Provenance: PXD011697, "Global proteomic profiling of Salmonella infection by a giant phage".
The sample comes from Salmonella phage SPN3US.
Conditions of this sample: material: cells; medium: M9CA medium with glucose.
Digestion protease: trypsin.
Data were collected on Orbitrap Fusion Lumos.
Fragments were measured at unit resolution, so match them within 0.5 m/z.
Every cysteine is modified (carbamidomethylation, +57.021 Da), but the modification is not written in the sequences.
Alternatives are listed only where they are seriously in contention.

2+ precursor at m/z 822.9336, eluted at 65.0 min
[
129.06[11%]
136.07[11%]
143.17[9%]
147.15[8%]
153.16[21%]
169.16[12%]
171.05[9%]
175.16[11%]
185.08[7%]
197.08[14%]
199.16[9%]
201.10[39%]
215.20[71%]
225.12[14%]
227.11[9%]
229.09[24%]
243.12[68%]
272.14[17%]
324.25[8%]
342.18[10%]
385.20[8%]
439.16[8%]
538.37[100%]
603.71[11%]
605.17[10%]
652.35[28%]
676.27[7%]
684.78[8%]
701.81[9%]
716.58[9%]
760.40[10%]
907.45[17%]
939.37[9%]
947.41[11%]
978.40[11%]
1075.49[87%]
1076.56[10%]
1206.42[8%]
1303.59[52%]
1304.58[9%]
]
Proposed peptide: EIVPMPAFTRPAGMK, almost certain
Mods: none
Elemental formula: C74H121N19O19S2
Theoretical neutral mass: 1643.8528 Da
Precursor mass error: -0.1 ppm
Intensity explained: 68%
Bond coverage: 8 of 14
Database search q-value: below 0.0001
Observed mass: 1643.853 Da
Residues the ladder does not order: E1-I2, T9-M14
Peak annotations:
  538.37 y10 2+
  1075.49 y10
  215.20 a2
  243.12 b2
  1303.59 y12
  652.35 y12 2+
  907.45 y8
  225.12 b2-H2O
  603.71 y11 2+
  978.40 y9
  129.06 y1-H2O
  760.40 y7
  1076.56 y10 isotope
  342.18 b3
  701.81 y13 2+
  1304.58 y12 isotope
  324.25 b3-H2O
  1206.42 y11
  439.16 b4
  147.15 y1